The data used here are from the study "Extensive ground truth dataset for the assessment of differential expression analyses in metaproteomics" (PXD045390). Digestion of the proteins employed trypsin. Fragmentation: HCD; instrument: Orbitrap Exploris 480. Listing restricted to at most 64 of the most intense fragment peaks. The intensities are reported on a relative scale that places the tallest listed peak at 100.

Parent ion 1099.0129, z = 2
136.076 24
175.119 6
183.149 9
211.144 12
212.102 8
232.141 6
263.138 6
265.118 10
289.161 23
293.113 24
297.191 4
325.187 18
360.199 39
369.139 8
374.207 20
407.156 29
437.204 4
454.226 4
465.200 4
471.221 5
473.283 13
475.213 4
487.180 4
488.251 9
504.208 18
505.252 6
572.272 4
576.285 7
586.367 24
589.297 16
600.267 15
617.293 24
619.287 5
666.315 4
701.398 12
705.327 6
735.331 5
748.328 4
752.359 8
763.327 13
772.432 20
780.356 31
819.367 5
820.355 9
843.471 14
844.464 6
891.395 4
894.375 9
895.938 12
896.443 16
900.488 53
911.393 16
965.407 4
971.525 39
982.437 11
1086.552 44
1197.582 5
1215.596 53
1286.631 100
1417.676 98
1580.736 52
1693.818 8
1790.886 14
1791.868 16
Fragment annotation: {"y1": 175.119, "y2": 232.141, "y3": 289.161, "y4": 360.199, "y5": 473.283, "y6": 586.367, "y7": 701.398, "y8": 772.432, "y9": 843.471, "y10": 900.488, "y11": 971.525, "y12": 1086.552, "y13": 1215.596, "y14": 1286.631, "y15": 1417.676, "y16": 1580.736, "y17": 1693.818, "y18": 1790.886, "y18²⁺": 895.938, "b2": 293.113, "b3": 407.156, "b4": 504.208, "b5": 617.293, "b6": 780.356, "b7": 911.393, "b8": 982.437, "y13-H2O": 1197.582, "b4-NH3": 487.180, "b5-NH3": 600.267, "b6-NH3": 763.327, "b7-NH3": 894.375, "b8-NH3": 965.407, "a2": 265.118, "a5": 589.297, "a6": 752.359, "int(PL-CO)": 183.149, "int(PL)": 211.144, "int(NP)": 212.102, "int(NPL)": 325.187, "int(PLY)": 374.207, "int(ENPL)": 454.226, "int(NPLY)": 488.251, "int(PLYM)": 505.252, "int(PLYMA)": 576.285, "int(PLYMAE)": 705.327, "imm(Y)": 136.076, "y18²⁺ 13C": 896.443}
Best match: YENPLYMAEDAGAADLIAGGR
Confidence: near certain, 99%
Other candidates: none close
Molecular formula: C95H145N25O33S
Theoretical neutral mass: 2196.0157 Da
Precursor error: -2.0 ppm
Intensity explained: 91%
Backbone bonds with an ion: 19 of 20
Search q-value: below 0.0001